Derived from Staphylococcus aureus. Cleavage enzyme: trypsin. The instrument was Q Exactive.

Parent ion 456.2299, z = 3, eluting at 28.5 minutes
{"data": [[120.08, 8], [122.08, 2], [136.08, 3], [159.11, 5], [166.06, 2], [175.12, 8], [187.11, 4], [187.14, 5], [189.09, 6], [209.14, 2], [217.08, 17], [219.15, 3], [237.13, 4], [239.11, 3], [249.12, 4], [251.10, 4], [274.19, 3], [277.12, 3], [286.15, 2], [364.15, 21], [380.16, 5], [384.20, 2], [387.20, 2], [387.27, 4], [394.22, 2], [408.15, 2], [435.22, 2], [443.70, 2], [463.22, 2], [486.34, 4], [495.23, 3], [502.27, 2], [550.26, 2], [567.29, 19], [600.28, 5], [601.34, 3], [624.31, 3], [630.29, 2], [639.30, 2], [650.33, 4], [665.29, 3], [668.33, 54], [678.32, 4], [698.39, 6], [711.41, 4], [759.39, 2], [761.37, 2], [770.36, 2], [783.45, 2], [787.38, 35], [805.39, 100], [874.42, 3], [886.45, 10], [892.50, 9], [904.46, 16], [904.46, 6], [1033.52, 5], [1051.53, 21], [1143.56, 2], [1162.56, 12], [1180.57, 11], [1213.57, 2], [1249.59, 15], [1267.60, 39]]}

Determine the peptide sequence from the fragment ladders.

The precursor appears at m/z 456.2299 with charge 3+; its neutral mass is 1365.668 Da.

y series (read from the C-terminus; start 19.018, water plus a proton):
y1 175.12: +156.10 = R
y(n) 567.29: +392.17 = an open gap
y(n) 668.33: +101.04 = T
y(n) 805.39: +137.06 = H
y(n) 904.46: +99.07 = V
y(n) 1051.53: +147.07 = F
y(n) 1180.57: +129.04 = E
y(n) 1267.60: +87.03 = S
MH+ exceeds the last y ion by 99.08, corresponding to V

Take a proton (1.007) as the start and read the b series from the N-terminus:
b2 187.11: +186.10 = a mass that would fit S + V
b4 463.22: +276.11 = a mass that would fit E + F

These steps get as far as VSEFVHT<gap 392.17>R, leaving the gaps open.

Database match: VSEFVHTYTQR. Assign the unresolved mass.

392.17 Da is YTQ, whose residues add up to 392.170.
Total: 1365.668 Da calculated, 1365.668 Da from the precursor.

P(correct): 99%
Fragment annotation: [(175.12, "y1"), (567.29, "y4"), (668.33, "y5"), (805.39, "y6"), (904.46, "y7"), (1051.53, "y8"), (1180.57, "y9"), (1267.60, "y10"), (187.11, "b2"), (463.22, "b4"), (286.15, "y2-NH3"), (387.20, "y3-NH3"), (550.26, "y4-NH3"), (650.33, "y5-H2O"), (787.38, "y6-H2O"), (886.45, "y7-H2O"), (1033.52, "y8-H2O"), (1162.56, "y9-H2O"), (1249.59, "y10-H2O"), (159.11, "a2"), (435.22, "a4"), (189.09, "int. SE-CO"), (209.14, "int. VH-CO"), (217.08, "int. SE"), (237.13, "int. VH"), (239.11, "int. HT"), (249.12, "int. EF-CO"), (277.12, "int. EF"), (364.15, "int. SEF"), (384.20, "int. FVH"), (120.08, "imm F"), (136.08, "imm Y")]